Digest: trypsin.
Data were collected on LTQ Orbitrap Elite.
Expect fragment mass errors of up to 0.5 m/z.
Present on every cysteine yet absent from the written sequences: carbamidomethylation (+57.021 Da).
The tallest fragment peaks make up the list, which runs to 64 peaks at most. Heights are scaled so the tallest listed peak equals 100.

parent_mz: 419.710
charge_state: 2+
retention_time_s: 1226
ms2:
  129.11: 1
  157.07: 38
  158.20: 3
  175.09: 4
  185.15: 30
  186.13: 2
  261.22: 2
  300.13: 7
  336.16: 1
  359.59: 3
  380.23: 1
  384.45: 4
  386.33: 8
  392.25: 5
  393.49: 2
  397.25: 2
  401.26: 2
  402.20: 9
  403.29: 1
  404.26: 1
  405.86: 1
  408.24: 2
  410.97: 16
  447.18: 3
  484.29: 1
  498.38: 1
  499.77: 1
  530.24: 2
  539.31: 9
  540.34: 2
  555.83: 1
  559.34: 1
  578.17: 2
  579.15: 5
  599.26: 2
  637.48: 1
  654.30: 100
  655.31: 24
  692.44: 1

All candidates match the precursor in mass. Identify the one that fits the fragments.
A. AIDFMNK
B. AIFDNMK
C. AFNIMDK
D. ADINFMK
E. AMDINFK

A, namely AIDFMNK. Matched b and y ions by option: 10 for A, 6 for B, 3 for C, 4 for D and 4 for E.

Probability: 99%
Peak assignments: 654.30 [y5], 157.07 [a2], 185.15 [b2], 655.31 [y5 isotope], 410.97 [precursor-H2O^2], 539.31 [y4], 300.13 [b3], 392.25 [y3], 384.45 [y6^2], 447.18 [b4], 540.34 [y4 isotope], 261.22 [y2]